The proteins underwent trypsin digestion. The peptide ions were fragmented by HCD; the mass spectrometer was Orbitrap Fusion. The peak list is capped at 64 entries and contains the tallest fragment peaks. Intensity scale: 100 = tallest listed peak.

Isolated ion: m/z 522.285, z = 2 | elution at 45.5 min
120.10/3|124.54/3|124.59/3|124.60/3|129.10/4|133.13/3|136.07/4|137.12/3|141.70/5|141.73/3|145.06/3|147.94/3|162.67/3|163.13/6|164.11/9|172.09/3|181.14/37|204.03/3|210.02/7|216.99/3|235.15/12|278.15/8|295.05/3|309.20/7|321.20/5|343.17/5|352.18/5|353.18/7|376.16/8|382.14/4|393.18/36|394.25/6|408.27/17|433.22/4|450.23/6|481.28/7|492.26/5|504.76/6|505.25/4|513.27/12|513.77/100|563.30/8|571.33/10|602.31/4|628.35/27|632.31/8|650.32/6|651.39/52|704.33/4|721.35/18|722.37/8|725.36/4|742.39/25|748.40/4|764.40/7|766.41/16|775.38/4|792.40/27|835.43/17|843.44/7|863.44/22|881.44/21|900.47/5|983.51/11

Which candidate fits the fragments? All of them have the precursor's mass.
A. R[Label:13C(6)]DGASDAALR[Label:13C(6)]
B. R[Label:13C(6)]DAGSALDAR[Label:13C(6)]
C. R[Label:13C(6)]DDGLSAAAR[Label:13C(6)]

Final answer: C, R[Label:13C(6)]DDGLSAAAR[Label:13C(6)]. Matched b and y ions: 5 for A, 6 for B and 12 for C.

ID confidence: 0.99
Annotated peaks:
  163.13 y1-H2O+
  164.11 y1-NH3+
  181.14 y1+
  235.15 y2-NH3+
  278.15 b2+
  352.18 b7-H2O++
  376.16 b3-NH3+
  393.18 b3+
  394.25 y4+
  481.28 y5+
  513.27 precursor-H2O++
  513.77 precursor-NH3++
  632.31 b6-H2O+
  650.32 b6+
  651.39 y7+
  704.33 b7-NH3+
  721.35 b7+
  748.40 y8-H2O+
  764.40 a8+
  766.41 y8+
  775.38 b8-NH3+
  792.40 b8+
  835.43 a9+
  863.44 b9+
  881.44 y9+